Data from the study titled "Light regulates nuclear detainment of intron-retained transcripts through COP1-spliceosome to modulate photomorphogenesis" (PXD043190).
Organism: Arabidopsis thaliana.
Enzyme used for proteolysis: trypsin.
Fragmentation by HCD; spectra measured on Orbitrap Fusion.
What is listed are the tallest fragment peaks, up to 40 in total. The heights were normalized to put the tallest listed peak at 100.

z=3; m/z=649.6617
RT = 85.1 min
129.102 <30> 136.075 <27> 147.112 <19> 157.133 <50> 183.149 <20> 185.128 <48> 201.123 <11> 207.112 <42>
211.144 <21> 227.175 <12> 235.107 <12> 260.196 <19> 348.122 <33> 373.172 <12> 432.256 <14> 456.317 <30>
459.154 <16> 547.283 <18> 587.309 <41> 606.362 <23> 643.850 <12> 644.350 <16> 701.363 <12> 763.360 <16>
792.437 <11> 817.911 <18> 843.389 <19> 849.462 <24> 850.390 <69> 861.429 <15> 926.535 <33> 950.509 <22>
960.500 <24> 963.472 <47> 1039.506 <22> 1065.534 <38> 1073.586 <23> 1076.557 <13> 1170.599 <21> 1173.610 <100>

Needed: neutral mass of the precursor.
1945.963 Da [(m/z − 1.00728) × 3].

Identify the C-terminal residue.
Lysine (K)

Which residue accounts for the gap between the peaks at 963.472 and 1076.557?
gap=113.085; residue=leucine or isoleucine (L/I); residue mass=113.084

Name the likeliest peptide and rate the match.
LAETMDLPIISTDDREK [99%]

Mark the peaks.
129.10 y1-H2O, 147.11 y1, 157.13 a2, 183.15 internal LP-CO, 185.13 b2, 201.12 internal IS, 211.14 internal LP, 227.18 internal II, 348.12 internal TMD, 432.26 y3, 547.28 y4, 587.31 y10++, 643.85 y11++, 644.35 y11++ iso1, 701.36 y12++, 763.36 y6, 850.39 y7, 963.47 y8, 1076.56 y9, 1173.61 y10

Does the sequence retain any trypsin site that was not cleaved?
1 skipped, after R15.